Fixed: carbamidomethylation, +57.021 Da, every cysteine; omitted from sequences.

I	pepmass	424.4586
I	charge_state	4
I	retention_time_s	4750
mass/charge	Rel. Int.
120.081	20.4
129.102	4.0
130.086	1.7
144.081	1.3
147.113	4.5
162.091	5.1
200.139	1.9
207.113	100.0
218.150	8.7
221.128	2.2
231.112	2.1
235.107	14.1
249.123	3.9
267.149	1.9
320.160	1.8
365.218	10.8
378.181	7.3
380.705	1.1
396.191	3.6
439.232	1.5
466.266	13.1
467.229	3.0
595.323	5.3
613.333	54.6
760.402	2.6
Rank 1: TDKPWNISMFHYR (0.60); none of these (0.40)
Precursor neutral mass: 1693.805 Da
Identified fragments: 120.081 imm F
Apparently also in the isolation window: SFFTFAK, 2+, precursor 424.22. Ions: 147.113 y1 | 218.150 y2 | 235.107 b2 | 365.218 y3 | 466.266 y4 | 613.333 y5 | 760.402 y6

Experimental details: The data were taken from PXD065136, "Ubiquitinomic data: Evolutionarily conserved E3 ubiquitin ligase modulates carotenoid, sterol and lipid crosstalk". In terms of species, the sample is from Phaffia rhodozyma. Sample conditions: strain: CBS 6938; genotype: wild type; material: cells; time: 12 h culture; extract: K-ε-GG ubiquitin remnant peptide enrichment. The digestion used trypsin. Data were collected with HCD fragmentation on Q Exactive HF-X.